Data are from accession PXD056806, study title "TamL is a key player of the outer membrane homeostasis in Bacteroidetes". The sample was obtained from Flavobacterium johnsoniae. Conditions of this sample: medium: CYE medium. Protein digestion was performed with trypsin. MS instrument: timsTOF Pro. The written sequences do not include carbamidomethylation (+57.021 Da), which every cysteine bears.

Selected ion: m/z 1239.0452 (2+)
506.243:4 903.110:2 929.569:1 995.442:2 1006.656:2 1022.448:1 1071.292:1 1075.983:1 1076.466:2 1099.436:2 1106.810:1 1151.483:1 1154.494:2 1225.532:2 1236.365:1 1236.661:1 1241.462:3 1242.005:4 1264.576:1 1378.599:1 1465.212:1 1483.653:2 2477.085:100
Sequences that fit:
#1 YYPYNPVSDNPATPNYDETEK: fairly confident, 90%
Mods: none
Chemical formula: C111H153N25O40
Share of listed intensity explained: 79%
Cleavages seen: 5 of 20
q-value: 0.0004
Protein's organism: Flavobacterium johnsoniae
Measured neutral mass: 2476.076 Da
Fragment annotation:
506.243 4 y4
903.110 2 ?
929.569 1 ?
995.442 2 y8
1006.656 2 ?
1022.448 1 ?
1071.292 1 ?
1075.983 1 y19++
1076.466 2 ?
1099.436 2 ?
1106.810 1 ?
1151.483 1 ?
1154.494 2 ?
1225.532 2 ?
1236.365 1 ?
1236.661 1 ?
1241.462 3 ?
1242.005 4 ?
1264.576 1 y11
1378.599 1 y12
1465.212 1 ?
1483.653 2 ?
2477.085 100 parent